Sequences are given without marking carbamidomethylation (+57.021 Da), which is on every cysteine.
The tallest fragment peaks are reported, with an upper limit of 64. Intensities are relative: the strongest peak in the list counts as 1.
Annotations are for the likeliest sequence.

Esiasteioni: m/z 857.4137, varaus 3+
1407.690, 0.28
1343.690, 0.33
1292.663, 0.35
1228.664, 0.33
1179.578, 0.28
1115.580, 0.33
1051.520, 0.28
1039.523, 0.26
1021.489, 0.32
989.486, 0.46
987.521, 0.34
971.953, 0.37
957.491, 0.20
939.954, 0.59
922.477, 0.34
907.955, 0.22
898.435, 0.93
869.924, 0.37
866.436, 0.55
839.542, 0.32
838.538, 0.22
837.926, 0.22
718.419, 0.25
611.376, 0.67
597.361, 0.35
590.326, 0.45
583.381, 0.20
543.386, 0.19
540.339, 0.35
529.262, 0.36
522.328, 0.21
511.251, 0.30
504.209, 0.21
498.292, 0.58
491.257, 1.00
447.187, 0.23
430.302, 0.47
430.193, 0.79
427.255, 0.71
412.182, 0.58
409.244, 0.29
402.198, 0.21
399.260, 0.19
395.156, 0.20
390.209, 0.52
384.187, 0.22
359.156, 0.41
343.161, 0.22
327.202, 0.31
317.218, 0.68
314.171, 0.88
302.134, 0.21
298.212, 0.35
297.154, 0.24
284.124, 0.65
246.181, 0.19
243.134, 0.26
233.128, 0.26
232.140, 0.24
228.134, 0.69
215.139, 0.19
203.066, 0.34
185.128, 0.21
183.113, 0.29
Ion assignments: y5 at 491.257, y17^2+ at 898.435, b5 at 430.193, int VGA at 228.134, b3-H2O at 284.124, y18-CH4SO^2+ at 939.954, b5-H2O at 412.182, y17-CH4SO^2+ at 866.436, y4 at 390.209, y19-CH4SO^2+ at 989.486, y6 at 590.326, b4 at 359.156, y18^2+ at 971.953, y16^2+ at 869.924, b6 at 529.262, y12 at 1292.663, b2 at 203.066, y9 at 922.477, y10-CH4SO at 987.521, y12-CH4SO at 1228.664, y13-CH4SO at 1343.690, y11-CH4SO at 1115.580, y19^2+ at 1021.489, int VGAV at 327.202, b6-H2O at 511.251, y10 at 1051.520, y13 at 1407.690, y11 at 1179.578, y7 at 718.419, y2 at 232.140, int PYAD at 447.187, y16-CH4SO^2+ at 837.926, b3 at 302.134, a5 at 402.198
Sequence: DSVGAVVM[+15.9949]GPYADLQEGM[+15.9949]KVTGTGR
Conf.: confident
Other possibilities: none
Molecular formula: C107H176N30O39S2 | Calculated mass: 2569.2152 Da | Precursor error: +1.6 ppm | Share of listed intensity explained: 59% | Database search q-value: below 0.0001 | Measured neutral mass: 2569.219 Da | Residues the ladder does not order: D1-S2, P10-A12, G17-M18, G22-T23, G24-R25

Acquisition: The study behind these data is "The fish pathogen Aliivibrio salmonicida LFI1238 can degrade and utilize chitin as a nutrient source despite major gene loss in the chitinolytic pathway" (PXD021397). Material from Aliivibrio salmonicida LFI1238 was analysed. Sample details: strain: LFI1238; medium: minimal medium with 1% beta-chitin as sole carbon source; time: mid-exponential phase. Protein cleavage by trypsin. Acquisition details: instrument Q Exactive, fragmentation HCD.